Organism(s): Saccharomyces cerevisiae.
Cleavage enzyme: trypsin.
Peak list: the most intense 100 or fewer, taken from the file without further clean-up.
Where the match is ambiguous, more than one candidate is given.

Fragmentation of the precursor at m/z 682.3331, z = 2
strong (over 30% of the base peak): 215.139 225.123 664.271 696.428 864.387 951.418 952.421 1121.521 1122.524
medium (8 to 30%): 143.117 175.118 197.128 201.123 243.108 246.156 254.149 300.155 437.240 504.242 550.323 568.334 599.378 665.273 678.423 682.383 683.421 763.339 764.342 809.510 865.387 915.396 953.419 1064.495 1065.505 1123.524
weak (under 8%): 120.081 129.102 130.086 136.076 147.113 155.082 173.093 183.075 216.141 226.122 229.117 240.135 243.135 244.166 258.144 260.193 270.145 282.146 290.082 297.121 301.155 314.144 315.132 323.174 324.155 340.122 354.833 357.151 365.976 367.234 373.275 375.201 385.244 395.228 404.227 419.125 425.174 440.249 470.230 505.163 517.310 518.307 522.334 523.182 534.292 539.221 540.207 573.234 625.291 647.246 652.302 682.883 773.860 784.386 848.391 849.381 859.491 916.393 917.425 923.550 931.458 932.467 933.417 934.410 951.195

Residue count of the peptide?
The peptide has 12 residues.

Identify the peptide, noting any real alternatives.
ELGLSTVC(cam)EEAR - good

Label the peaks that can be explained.
* 175.118 = y1
* 246.156 = y2
* 375.201 = y3
* 504.242 = y4
* 664.271 = y5
* 763.339 = y6
* 864.387 = y7
* 951.418 = y8
* 1064.495 = y9
* 1121.521 = y10
* 243.135 = b2
* 300.155 = b3
* 647.246 = y5-NH3
* 933.417 = y8-H2O
* 225.123 = b2-H2O
* 282.146 = b3-H2O
* 395.228 = b4-H2O
* 215.139 = a2
* 201.123 = int(LS)
* 240.135 = int(GLS-H2O)
* 258.144 = int(GLS)
* 290.082 = int(C(cam)E)
* 419.125 = int(C(cam)EE)
* 216.141 = a2 isotope
* 301.155 = b3 isotope
* 665.273 = y5 isotope
* 764.342 = y6 isotope
* 865.387 = y7 isotope
* 952.421 = y8 isotope
* 953.419 = y8 2nd isotope
* 1065.505 = y9 isotope
* 1122.524 = y10 isotope
* 1123.524 = y10 2nd isotope

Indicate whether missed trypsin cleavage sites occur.
It has none.

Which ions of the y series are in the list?
y1, y2, y3, y4, y5, y6, y7, y8, y9 and y10.

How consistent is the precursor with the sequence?
Expected m/z 682.3297; deviation +4.9 ppm.